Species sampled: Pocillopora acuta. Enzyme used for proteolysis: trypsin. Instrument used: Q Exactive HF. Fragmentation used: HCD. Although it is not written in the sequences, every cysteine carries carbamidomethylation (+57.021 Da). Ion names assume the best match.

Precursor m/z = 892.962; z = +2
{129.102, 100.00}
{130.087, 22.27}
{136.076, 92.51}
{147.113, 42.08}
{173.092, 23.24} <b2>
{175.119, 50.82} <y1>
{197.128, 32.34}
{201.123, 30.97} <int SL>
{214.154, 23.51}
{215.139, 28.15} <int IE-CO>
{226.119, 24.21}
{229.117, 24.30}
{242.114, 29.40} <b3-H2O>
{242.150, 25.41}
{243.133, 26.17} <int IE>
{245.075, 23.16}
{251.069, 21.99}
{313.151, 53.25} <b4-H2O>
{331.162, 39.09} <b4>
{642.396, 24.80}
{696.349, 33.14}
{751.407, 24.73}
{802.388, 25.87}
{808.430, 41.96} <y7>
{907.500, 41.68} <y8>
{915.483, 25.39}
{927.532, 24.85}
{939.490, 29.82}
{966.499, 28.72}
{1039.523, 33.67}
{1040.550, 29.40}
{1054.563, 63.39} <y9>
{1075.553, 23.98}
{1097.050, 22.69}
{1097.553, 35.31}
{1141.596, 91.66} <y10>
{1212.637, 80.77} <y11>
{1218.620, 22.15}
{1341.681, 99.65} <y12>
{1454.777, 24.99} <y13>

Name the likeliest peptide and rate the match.
1. ATSAIEASFVNSLATFR [almost certain]

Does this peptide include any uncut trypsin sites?
Missed sites: 0.

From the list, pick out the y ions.
y1, y7, y8, y9, y10, y11, y12 and y13.